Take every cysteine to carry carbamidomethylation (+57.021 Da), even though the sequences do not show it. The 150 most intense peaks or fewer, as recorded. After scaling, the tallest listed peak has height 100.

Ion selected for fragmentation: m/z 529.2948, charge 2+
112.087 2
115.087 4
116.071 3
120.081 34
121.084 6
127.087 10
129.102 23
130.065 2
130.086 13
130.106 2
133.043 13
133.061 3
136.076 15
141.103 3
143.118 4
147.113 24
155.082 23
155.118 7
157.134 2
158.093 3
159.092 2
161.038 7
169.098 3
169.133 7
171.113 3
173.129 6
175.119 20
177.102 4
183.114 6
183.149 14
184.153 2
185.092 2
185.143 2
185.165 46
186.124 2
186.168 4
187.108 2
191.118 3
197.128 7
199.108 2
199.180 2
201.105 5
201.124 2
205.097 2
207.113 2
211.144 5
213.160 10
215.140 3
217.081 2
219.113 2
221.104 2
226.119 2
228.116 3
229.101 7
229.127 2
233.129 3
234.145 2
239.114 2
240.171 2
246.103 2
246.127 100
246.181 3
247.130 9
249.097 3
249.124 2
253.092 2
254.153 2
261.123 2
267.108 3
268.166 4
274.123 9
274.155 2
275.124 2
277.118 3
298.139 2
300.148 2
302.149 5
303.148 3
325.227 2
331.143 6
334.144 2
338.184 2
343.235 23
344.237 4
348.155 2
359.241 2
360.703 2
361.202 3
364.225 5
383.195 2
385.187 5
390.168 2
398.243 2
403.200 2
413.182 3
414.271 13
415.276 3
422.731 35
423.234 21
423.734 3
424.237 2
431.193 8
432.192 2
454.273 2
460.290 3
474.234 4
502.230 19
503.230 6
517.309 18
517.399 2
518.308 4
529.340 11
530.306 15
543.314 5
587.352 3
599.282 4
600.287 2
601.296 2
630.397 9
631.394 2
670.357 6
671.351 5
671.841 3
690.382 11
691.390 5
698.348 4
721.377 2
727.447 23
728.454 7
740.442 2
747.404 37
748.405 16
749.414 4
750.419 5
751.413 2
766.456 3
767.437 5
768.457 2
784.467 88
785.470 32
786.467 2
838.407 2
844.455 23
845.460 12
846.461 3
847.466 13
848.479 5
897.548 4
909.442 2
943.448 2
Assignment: CIGPLGTLAR - 99%
Modifications: only the fixed ones
Theoretical neutral mass: 1056.5750 Da
Mass error: +0.0 ppm
Intensity explained: 33%
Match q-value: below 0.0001
Source protein: Peptidyl-tRNA hydrolase (pth, Q1LRQ3)
Position in protein: 175-184
Stretches of unproven order: L8-A9
Marked peaks: immonium R-NH3 at 112.087, a1+ at 133.043, y1-NH3+ at 158.093, y1+ at 175.119, y2-NH3+ at 229.127, a2+ at 246.127, a2+ M+1 at 247.130, int IGP at 268.166, b2+ at 274.123, b2+ M+1 at 275.124, a3+ at 303.148, b3+ at 331.143, y3+ at 359.241, y7++ at 364.225, y4+ at 460.290, y5+ at 517.309, y5+ M+1 at 518.308, y6+ at 630.397, y7+ at 727.447, y7+ M+1 at 728.454, y8-H2O+ at 766.456, y8-NH3+ at 767.437, y8+ at 784.467, y8+ M+1 at 785.470, y8+ M+2 at 786.467, y9+ at 897.548
Likely interfering peptide: LVPGFEAPVK/2 at m/z 528.81, with y1+ at 147.113, b2+ at 213.160, y2+ at 246.181, y3+ at 343.235, y4+ at 414.271, y5+ at 543.314, y6+ at 690.382, y7+ at 747.404, y8+ at 844.455

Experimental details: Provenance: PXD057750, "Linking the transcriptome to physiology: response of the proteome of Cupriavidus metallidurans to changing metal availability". Sample source (organism): Cupriavidus metallidurans CH34. Recorded for this sample: medium: Tris-buffered mineral salt medium with sodium gluconate. Protease used: trypsin. Which instrument and fragmentation? Orbitrap Exploris 480 and HCD.